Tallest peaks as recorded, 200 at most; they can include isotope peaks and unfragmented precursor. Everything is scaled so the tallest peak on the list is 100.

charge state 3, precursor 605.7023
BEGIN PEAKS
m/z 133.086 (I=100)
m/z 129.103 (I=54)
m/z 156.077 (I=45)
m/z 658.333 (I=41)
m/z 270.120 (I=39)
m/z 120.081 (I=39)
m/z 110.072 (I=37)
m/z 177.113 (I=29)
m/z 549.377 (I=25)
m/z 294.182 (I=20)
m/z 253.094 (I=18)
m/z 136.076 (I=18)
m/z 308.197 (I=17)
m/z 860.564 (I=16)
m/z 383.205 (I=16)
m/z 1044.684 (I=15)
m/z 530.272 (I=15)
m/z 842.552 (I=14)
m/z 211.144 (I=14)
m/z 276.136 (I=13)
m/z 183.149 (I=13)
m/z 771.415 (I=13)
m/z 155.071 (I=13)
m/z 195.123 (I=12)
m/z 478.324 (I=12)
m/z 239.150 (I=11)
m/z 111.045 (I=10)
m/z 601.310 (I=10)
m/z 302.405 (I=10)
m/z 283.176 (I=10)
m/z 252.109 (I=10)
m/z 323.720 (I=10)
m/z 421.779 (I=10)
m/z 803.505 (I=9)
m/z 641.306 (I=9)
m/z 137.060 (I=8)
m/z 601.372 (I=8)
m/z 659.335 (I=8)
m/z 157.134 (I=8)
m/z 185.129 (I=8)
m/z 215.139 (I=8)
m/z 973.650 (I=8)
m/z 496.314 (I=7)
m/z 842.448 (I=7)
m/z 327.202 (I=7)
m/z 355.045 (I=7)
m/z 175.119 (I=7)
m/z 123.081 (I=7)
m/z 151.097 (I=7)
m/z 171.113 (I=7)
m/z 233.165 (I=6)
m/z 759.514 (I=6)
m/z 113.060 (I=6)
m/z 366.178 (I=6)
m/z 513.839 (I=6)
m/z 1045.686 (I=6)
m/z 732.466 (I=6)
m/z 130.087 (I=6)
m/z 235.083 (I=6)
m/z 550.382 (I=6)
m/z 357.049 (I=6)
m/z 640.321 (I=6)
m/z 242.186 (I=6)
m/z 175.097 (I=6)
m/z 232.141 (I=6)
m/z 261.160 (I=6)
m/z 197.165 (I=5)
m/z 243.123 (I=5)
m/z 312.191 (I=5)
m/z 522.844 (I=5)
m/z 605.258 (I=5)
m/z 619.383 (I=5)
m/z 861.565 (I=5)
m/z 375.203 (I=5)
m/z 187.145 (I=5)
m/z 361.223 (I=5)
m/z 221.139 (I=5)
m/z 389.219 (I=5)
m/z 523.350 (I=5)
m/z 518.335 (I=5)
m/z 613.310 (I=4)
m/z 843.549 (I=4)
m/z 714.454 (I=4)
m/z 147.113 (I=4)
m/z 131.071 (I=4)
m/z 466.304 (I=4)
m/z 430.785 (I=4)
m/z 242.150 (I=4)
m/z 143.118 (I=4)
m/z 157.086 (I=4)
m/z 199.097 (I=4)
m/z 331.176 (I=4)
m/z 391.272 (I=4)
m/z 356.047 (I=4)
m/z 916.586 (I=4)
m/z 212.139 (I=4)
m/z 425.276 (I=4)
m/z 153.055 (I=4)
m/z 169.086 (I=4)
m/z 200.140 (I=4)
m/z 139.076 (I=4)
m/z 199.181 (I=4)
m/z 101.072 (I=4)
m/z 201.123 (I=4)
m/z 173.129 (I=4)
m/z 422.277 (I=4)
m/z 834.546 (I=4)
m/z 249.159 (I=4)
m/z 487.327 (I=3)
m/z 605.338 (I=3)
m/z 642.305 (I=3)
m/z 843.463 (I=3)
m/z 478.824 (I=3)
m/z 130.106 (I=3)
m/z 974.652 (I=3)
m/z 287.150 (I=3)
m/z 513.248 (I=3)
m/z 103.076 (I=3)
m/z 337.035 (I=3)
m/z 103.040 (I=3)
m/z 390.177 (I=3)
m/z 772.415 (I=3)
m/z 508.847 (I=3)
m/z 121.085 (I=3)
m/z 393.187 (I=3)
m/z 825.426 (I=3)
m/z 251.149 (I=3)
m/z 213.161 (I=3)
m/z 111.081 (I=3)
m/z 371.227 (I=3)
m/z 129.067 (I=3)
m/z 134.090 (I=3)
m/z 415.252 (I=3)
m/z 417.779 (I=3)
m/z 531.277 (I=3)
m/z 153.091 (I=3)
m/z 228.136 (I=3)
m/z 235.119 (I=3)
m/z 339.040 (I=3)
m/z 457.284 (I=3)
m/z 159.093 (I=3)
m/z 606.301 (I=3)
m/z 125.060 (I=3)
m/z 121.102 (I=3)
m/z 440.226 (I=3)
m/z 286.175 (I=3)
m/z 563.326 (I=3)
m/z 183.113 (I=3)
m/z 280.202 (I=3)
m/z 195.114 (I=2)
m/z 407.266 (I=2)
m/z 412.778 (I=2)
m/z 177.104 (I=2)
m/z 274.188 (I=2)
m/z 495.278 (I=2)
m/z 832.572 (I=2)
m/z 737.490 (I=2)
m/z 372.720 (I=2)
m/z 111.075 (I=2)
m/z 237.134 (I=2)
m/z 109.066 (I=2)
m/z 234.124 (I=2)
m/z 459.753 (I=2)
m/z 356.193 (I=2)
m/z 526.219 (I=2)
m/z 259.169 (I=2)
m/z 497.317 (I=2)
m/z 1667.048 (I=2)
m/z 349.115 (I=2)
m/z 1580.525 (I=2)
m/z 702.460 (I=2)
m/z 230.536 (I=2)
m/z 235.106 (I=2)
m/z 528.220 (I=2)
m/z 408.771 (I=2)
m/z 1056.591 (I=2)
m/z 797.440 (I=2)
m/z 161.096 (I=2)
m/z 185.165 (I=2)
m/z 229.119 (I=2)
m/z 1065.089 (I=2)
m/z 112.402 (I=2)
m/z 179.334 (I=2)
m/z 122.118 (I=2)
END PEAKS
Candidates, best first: {"KLPPLPLTLALGAFLNH": "very high"}
Chemical formula: C88H143N21O20; Theoretical neutral mass: 1814.0818 Da; Precursor error: +1.8 ppm; Explained intensity: 46%; Taxon: Homo sapiens
Marked peaks: 110.072 = imm(H) | 111.075 = imm(H) isotope | 120.081 = imm(F) | 121.085 = imm(F) isotope | 156.077 = y1 | 242.150 = int(ALG) | 242.186 = b2 | 252.109 = y2-H2O | 253.094 = y2-NH3 | 270.120 = y2 | 276.136 = int(GAF) | 286.175 = int(TLA) | 294.182 = int(PLT-H2O) | 308.197 = int(LPP) | 312.191 = int(PLT) | 323.720 = b6++ | 366.178 = y3-NH3 | 375.203 = int(FLN) | 383.205 = y3 | 389.219 = int(LGAF) | 421.779 = b8-H2O++ | 422.277 = b8-H2O++ isotope | 425.276 = int(LPLT) | 430.785 = b8++ | 478.324 = b9-H2O++ | 478.824 = b9-H2O++ isotope | 487.327 = b9++ | 496.314 = int(PLTLA) | 497.317 = int(PLTLA) isotope | 513.248 = y4-NH3 | 513.839 = b10-H2O++ | 518.335 = int(PPLPL) | 522.844 = b10++ | 523.350 = b10++ isotope | 530.272 = y4 | 531.277 = y4 isotope | 549.377 = b5 | 550.382 = b5 isotope | 601.310 = y5 | 619.383 = int(PPLPLT) | 641.306 = y6-NH3 | 642.305 = y6-NH3 isotope | 658.333 = y6 | 659.335 = y6 isotope | 759.514 = b7 | 771.415 = y7 | 772.415 = y7 isotope | 825.426 = y8-NH3 | 832.572 = a8 | 842.448 = y8 | 842.552 = b8-H2O | 843.549 = b8-H2O isotope | 860.564 = b8 | 861.565 = b8 isotope | 973.650 = b9 | 974.652 = b9 isotope | 1044.684 = b10 | 1045.686 = b10 isotope | 1056.591 = y10

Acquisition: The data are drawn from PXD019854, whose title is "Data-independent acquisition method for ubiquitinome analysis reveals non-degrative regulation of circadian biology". The biological source of the sample is Homo sapiens. Sample details: strain: U2OS; material: cells; treatment: MG132 (proteasome inhibitor); dose: 10 µM; time: 4 h; medium: DMEM with 10% fetal bovine serum; extract: diGly (K-ε-GG) antibody enrichment; fraction: pool P1. The digestion used trypsin. MS2 spectra: HCD, acquired on Q Exactive.